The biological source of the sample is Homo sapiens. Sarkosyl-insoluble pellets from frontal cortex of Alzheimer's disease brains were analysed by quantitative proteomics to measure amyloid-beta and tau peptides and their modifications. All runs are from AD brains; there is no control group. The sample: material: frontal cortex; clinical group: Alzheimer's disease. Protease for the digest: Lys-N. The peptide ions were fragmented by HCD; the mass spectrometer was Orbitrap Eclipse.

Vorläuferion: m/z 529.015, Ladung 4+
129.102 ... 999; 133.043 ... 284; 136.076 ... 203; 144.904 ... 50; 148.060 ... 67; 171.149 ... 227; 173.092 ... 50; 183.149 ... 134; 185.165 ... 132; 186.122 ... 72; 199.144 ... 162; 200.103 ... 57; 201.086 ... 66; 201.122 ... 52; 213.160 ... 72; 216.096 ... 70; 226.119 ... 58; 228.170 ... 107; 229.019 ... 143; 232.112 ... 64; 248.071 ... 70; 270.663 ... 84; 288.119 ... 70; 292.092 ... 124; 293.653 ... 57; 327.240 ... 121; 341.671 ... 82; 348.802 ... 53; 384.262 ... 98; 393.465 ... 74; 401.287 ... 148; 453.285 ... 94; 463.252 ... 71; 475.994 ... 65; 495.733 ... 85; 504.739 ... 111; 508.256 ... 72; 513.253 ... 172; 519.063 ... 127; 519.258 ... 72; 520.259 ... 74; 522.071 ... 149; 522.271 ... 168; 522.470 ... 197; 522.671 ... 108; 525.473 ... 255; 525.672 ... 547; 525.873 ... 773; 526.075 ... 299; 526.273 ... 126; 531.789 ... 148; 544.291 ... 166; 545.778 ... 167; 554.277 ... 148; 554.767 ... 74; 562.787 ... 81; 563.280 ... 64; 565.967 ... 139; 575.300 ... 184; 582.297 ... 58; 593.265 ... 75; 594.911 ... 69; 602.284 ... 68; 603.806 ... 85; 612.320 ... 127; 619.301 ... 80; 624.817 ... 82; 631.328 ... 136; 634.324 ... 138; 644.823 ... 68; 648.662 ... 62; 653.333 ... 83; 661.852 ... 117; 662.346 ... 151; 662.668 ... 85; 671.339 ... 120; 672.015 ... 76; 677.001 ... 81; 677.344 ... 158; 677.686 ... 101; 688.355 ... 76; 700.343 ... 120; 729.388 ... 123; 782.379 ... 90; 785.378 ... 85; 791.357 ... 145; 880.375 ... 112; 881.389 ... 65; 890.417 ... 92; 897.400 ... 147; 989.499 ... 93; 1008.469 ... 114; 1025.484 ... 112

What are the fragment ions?
619.301: y6, 782.379: y7, 897.400: y8, 1025.484: y9, 513.253: y9^2+, 562.787: y10^2+, 612.320: y11^2+, 661.852: y12^2+, 785.378: y14^2+, 228.170: b2, 327.240: b3, 384.262: b4, 544.291: b5, 631.328: b6, 791.357: b7, 890.417: b8, 989.499: b9, 200.103: y2-H2O, 201.086: y2-NH3, 288.119: y3-NH3, 602.284: y6-NH3, 880.375: y8-NH3, 1008.469: y9-NH3, 504.739: y9-NH3^2+, 554.277: y10-NH3^2+, 603.806: y11-NH3^2+, 653.333: y12-NH3^2+, 526.273: b5-H2O, 133.043: C(cam) immonium, 136.076: Y immonium

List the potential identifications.
1) KVVGC[+57.0215]SC[+57.0215]VVVKDYGKESQA (prob. 99%)

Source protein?
Small ribosomal subunit protein eS12 (RPS12, P25398), residues 102 to 120.